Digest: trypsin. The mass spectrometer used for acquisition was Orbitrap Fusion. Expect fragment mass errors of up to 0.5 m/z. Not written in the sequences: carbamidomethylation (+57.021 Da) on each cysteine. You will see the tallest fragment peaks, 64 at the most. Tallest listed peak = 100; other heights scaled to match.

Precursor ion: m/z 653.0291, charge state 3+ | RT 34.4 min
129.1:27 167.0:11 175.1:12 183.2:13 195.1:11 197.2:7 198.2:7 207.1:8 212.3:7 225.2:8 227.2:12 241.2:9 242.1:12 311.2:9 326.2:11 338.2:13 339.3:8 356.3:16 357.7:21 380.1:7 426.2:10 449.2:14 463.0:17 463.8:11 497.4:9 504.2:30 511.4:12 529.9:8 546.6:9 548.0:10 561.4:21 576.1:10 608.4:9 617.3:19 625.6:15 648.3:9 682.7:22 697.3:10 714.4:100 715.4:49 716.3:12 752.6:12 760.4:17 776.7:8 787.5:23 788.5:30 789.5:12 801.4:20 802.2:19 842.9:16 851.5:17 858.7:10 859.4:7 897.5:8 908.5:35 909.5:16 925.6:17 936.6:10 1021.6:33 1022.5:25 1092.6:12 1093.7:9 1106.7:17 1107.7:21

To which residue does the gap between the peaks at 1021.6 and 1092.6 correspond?
The separation is 71.0, consistent with alanine (A) at residue mass 71.0.

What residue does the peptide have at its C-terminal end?
Arginine, R.

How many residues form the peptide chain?
The peptide has 21 residues.

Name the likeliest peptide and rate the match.
KLNPNGGAIALGHPLGGSGAR, 0.99

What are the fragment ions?
714.4 y8, 715.4 y8 isotope, 908.5 y10, 1021.6 y11, 504.2 y6, 1022.5 y11 isotope, 357.7 y8++, 801.4 y18++, 617.3 y7, 851.5 y9, 1106.7 b12, 356.3 b3, 909.5 y10 isotope, 1092.6 y12, 227.2 b4++, 242.1 b2, 175.1 y1, 511.4 y11++, 858.7 y19++, 936.6 b10, 1093.7 y12 isotope, 225.2 b2-NH3

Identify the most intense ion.
m/z 714.4: y8, the last 8 residues (PLGGSGAR), charge 1+.

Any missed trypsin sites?
1; cleavage was missed after K1.